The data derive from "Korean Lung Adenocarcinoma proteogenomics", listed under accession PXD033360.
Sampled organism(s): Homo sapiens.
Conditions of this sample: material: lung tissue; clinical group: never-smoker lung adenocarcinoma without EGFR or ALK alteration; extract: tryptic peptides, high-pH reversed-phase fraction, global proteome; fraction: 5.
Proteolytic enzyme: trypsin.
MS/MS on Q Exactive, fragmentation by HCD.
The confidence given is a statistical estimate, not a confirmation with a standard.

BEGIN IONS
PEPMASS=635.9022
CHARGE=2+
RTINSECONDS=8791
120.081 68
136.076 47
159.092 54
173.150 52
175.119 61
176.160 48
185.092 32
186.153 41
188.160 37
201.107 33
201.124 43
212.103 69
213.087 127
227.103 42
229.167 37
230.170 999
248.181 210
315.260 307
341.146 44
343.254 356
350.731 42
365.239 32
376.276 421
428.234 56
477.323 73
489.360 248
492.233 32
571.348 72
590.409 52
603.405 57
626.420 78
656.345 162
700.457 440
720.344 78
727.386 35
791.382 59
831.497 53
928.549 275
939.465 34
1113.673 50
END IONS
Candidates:
1. [TMT6plex]-LPMPNLK[TMT6plex] (99%)
Chemical formula: C53[13C]8H105N11[15N]2O13S
Intensity explained: 66%
Source protein: Methanethiol oxidase (SELENBP1, Q13228)
Measured neutral mass: 1269.790 Da
Stretches of unproven order: none
Matched peaks:
m/z 212.10: internal-PN
m/z 230.17: intact tag
m/z 315.26: a1
m/z 343.25: b1
m/z 350.73: y4(2+)
m/z 376.28: y1
m/z 489.36: y2
m/z 571.35: b3
m/z 603.41: y3
m/z 700.46: y4
m/z 831.50: y5
m/z 928.55: y6